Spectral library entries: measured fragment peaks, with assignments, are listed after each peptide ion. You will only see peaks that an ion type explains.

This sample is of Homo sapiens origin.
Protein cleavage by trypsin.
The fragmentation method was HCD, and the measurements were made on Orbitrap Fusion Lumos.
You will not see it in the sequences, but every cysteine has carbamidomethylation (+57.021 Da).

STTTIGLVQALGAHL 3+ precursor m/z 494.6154
143.1174	10	internal-IG-CO
161.0918	18	a2
171.0765	7	b2-H2O
171.1128	10	internal-IG
189.0868	24	b2
200.1023	7	internal-QA
228.1339	17	internal-VQ
242.1490	7	internal-ALG
251.1509	8	y2-H2O
266.1248	18	internal-GAH
269.1605	77	y2
272.1238	8	b3-H2O
340.1982	13	y3
373.1721	17	b4-H2O
379.2078	16	y4-H2O
396.2225	9	y8-NH3(2+)
397.2191	100	y4
510.3021	55	y5
543.2759	31	b6-H2O
561.2850	21	b6
581.3394	95	y6
656.3593	19	b7-H2O
674.3658	16	b7
692.3721	67	y7-NH3
709.3969	38	y7
773.4318	11	b8
808.4659	20	y8
978.5742	28	y10
Chance of being right: 0.99

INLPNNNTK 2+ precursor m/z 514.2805
129.1023	5	y1-H2O
147.1128	3	y1
200.1394	11	a2
211.1078	11	b2-NH3
212.1029	2	internal-PN
228.1343	75	b2
248.1606	2	y2
326.1465	3	internal-PNN
341.2188	5	b3
344.1751	11	y6(2+)
362.2039	2	y3
400.7170	3	y7(2+)
440.1864	4	internal-PNNN
476.2465	5	y4
541.2366	2	internal-PNNNT
573.2640	3	y5-NH3
590.2900	10	y5
669.3312	5	y6-H2O
670.3177	10	y6-NH3
687.3424	100	y6
782.4145	2	y7-H2O
783.4036	3	y7-NH3
800.4260	25	y7
897.4427	6	y8-NH3
914.4687	14	y8
Chance of being right: 0.99

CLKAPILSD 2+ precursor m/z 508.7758
134.0449	16	y1
203.0665	10	y2-H2O
221.0770	100	y2
246.1273	18	a2
285.6574	14	b5(2+)
473.2533	20	b4
683.3914	67	b6
796.4751	46	b7
Chance of being right: 0.98

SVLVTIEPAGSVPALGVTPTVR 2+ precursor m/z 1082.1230
159.1127	6	a2
175.1185	8	y1
187.1073	5	b2
226.1182	11	internal-PAG
282.1813	6	b3-H2O
300.1914	18	b3
412.2184	6	internal-PAGSV
472.2850	5	y4
482.2970	13	b5-H2O
573.3330	5	y5
595.3787	4	b6-H2O
724.4245	5	b7-H2O
1010.5984	34	y10
1109.6603	4	y11
1196.7023	5	y12
1253.7147	7	y13
1324.7606	5	y14
1403.7892	5	y15-H2O
1421.8088	100	y15
1550.8488	30	y16
1663.9421	5	y17
1664.9419	7	y17 M+1
1764.9867	8	y18
Chance of being right: 0.99